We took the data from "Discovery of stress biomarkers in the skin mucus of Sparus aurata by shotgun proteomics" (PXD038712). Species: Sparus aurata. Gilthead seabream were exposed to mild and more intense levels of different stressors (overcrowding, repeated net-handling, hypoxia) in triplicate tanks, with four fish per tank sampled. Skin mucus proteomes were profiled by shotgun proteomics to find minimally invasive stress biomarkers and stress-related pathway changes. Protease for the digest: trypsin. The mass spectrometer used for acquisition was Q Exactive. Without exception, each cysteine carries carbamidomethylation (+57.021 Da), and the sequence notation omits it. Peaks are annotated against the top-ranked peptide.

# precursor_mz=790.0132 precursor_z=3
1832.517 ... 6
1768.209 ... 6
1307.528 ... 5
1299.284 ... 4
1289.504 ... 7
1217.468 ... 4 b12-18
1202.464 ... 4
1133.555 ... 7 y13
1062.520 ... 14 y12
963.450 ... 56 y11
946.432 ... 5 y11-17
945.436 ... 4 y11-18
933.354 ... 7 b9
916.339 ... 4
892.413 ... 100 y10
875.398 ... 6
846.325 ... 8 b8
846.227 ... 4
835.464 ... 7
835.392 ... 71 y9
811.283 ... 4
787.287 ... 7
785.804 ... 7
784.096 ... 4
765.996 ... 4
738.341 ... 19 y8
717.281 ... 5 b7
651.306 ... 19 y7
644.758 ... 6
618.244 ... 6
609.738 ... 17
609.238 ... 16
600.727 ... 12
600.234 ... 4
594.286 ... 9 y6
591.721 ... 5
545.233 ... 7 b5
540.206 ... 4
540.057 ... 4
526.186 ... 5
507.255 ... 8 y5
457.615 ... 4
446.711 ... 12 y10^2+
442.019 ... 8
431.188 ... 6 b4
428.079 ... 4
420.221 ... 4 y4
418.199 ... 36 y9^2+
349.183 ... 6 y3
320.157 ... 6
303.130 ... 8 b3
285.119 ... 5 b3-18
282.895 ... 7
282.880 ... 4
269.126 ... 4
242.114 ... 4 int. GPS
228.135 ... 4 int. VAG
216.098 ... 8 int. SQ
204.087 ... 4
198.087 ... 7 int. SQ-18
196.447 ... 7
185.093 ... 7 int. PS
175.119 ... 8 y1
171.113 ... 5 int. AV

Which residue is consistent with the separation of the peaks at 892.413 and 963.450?
Gap: 71.037 | Match: alanine (A) | Residue mass: 71.037

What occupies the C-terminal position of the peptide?
R (arginine).

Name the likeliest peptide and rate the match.
SSQQNGDESSQSAVAGPSGSSASSR 0.99